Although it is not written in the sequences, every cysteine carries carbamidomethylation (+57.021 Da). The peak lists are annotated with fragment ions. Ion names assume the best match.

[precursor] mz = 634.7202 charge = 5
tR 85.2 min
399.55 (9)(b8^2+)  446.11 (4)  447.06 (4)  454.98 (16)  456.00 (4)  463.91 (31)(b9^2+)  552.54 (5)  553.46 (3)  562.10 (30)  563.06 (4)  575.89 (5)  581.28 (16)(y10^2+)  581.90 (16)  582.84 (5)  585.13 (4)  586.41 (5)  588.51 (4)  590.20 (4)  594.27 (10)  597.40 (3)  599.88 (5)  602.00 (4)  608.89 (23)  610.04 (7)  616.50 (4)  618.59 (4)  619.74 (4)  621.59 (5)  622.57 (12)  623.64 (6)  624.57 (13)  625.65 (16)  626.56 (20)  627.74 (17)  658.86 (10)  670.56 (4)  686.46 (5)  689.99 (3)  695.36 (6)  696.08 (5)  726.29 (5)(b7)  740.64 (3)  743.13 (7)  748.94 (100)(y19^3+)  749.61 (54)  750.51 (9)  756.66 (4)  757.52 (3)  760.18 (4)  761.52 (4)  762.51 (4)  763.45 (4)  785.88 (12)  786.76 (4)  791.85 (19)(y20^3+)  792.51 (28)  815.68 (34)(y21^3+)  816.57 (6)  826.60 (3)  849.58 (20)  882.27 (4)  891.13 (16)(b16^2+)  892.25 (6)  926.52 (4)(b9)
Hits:
* KKPEAATAEPDRVEEELDGGFLEERPTR, 0.90
PTMs: none; Chemical formula: C135H217N39O49; Share of listed intensity explained: 33%; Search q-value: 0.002

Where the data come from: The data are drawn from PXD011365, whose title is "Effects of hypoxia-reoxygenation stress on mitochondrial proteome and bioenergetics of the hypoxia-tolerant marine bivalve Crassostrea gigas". Species sampled: Magallana gigas. Conditions of this sample: material: gill mitochondria; extract: phosphoprotein-enriched mitochondrial proteins. The peptides come from proteins digested with trypsin. Fragmentation: CID. Low-resolution MS/MS; allow 0.5 m/z on fragment masses.